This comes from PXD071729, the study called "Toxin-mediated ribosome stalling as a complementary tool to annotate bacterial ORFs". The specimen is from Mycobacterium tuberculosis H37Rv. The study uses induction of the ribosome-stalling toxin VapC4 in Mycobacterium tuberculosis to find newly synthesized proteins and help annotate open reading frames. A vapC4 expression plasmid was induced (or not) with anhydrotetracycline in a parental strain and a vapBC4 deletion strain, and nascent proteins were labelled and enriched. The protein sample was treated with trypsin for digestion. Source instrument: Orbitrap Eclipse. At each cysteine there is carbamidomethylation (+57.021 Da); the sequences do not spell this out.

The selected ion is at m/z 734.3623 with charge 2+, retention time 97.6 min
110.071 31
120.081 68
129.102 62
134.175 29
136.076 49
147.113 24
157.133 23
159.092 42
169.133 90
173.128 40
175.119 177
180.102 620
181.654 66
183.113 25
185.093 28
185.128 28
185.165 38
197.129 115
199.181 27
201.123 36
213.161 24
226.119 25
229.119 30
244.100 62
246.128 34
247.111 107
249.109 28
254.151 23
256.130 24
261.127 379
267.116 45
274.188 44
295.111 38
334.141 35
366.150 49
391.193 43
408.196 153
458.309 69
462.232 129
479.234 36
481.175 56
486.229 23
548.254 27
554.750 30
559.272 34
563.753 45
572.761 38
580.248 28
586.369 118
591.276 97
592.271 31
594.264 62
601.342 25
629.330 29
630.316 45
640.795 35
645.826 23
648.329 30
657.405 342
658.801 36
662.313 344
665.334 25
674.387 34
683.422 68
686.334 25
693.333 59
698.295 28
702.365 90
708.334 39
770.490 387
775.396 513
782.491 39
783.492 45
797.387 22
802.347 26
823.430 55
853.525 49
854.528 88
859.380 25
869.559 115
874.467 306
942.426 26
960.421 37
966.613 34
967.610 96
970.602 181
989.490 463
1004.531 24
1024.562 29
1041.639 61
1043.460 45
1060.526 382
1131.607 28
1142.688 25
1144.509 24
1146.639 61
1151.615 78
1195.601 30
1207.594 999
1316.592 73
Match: LM(ox)FADVLAEASER
How sure: near certain, 99%
PTMs: oxidation on M2
Elemental formula: C63H102N16O22S
Error: +1.7 ppm
Share of listed intensity explained: 52%
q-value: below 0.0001
Residues the ladder does not order: L1-M2, S11-E12
Peak assignments: 120.081 = immonium F | 157.133 = LA-CO internal | 175.119 = y(1) | 185.128 = LA internal | 185.165 = VL-CO internal | 197.129 = b(2)-CH4SO | 213.161 = VL internal | 261.127 = b(2) | 267.116 = M(ox)F-CO internal | 295.111 = M(ox)F internal | 334.141 = FAD internal | 366.150 = M(ox)FA internal | 391.193 = y(3) | 408.196 = b(3) | 462.232 = y(4) | 479.234 = b(4) | 481.175 = M(ox)FAD internal | 591.276 = y(5) | 594.264 = b(5) | 629.330 = b(6)-CH4SO | 662.313 = y(6) | 665.334 = a(6) | 693.333 = b(6) | 702.365 = parent-CH4SO²⁺ | 775.396 = y(7) | 874.467 = y(8) | 989.490 = y(9) | 1060.526 = y(10) | 1207.594 = y(11)
Likely also present: KTDDVAGDGTTTATVLAQALVR (3+, m/z 735.06): 274.188 = y(2) | 458.309 = y(4) | 559.272 = b(5) | 586.369 = y(5) | 657.405 = y(6) | 770.490 = y(7) | 859.380 = b(9) | 869.559 = y(8) | 970.602 = y(9) | 1041.639 = y(10) | 1142.688 = y(11)